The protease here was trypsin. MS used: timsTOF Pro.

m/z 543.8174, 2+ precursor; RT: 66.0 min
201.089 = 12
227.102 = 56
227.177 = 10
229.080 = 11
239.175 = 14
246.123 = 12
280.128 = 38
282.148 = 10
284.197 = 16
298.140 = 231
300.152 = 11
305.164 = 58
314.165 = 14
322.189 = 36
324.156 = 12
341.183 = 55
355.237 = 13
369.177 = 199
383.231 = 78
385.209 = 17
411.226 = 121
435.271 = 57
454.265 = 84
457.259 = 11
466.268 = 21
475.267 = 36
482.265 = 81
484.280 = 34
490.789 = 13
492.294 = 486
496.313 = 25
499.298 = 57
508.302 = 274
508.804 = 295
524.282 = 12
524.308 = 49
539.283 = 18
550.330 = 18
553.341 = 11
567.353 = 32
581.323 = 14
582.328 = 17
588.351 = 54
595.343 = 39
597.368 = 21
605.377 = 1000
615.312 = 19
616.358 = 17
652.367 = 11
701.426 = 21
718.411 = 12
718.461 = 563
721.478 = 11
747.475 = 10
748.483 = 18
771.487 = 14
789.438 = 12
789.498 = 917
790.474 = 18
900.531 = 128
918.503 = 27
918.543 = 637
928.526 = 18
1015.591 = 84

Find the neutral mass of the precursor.
That works out to 1085.620 Da: (m/z − 1.00728) × 2.

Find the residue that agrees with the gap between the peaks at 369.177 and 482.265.
The separation is 113.088, consistent with leucine or isoleucine (L/I) at residue mass 113.084.

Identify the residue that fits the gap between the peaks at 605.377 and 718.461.
Gap of 113.084 observed, consistent with residue mass 113.084 for leucine or isoleucine (L/I).

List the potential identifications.
APEAIIGIFR
Match probability: 99%

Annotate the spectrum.
605.38 [y5+] | 789.50 [y7+] | 918.54 [y8+] | 718.46 [y6+] | 492.29 [y4+] | 508.80 [y9++ 13C] | 508.30 [y9++] | 298.14 [b3+] | 369.18 [b4+] | 900.53 [y8-H2O+] | 411.23 [int. PEAI] | 1015.59 [y9+] | 454.27 [a5+] | 482.27 [b5+] | 305.16 [y2-NH3+] | 499.30 [y9-H2O++] | 435.27 [y3+] | 227.10 [int. PE] | 341.18 [a4+] | 588.35 [y5-NH3+] | 524.31 [int. PEAII] | 595.34 [b6+] | 280.13 [b3-H2O+] | 322.19 [y2+] | 475.27 [y4-NH3+] | 567.35 [a6+] | 701.43 [y6-NH3+] | 284.20 [int. IIG] | 355.24 [int. AIIG] | 652.37 [b7+] | 227.18 [int. II]

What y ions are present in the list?
y2, y3, y4, y5, y6, y7, y8 and y9.

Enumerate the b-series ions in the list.
b3, b4, b5, b6 and b7.

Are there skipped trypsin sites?
Count: 0.